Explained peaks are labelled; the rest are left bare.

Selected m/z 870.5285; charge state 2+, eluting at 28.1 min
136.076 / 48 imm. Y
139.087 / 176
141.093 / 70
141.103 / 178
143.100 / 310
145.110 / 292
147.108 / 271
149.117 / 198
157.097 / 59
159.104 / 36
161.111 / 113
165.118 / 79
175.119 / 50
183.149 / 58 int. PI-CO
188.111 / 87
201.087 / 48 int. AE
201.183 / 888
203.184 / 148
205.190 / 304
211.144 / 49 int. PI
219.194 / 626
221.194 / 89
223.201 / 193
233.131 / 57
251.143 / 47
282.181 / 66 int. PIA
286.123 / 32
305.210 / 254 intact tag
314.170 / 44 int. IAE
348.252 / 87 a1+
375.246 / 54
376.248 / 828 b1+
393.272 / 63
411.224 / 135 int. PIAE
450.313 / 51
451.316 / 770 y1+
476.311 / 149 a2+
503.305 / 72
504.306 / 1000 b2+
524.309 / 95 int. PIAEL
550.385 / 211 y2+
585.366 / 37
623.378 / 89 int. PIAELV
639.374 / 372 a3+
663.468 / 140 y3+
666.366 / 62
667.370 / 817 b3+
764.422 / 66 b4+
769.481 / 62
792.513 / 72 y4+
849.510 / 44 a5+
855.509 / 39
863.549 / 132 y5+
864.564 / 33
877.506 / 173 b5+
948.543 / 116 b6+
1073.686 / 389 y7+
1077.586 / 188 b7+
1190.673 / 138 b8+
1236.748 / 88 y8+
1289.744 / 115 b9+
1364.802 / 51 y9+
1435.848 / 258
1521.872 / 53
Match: [iTRAQ8plex]-AQYPIAELVK[iTRAQ8plex], 0.99
PTMs: an iTRAQ 8-plex tag on the N-terminus and an iTRAQ 8-plex tag on K10
Elemental formula: C67[13C]14H134N18[15N]2O21
Intensity explained: 57%
Bond coverage: 9 of 9
From protein: NAD(P) transhydrogenase, mitochondrial (A0A3Q1H1D4)
Protein's organism: Acanthochromis polyacanthus
Observed mass: 1739.042 Da
Stretches of unproven order: none

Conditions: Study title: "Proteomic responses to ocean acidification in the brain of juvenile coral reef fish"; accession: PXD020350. The sample analysed here came from Acanthochromis polyacanthus. Experimental condition: material: whole brain; time: juvenile, 5 weeks old; extract: protein, tryptic peptides, SCX fractionated; mixed channels: control and elevated CO2 (short-term, long-term, inter-generational) for sensitive and tolerant parental phenotypes. The proteins had been digested by trypsin. For these measurements the instrument was Q Exactive HF.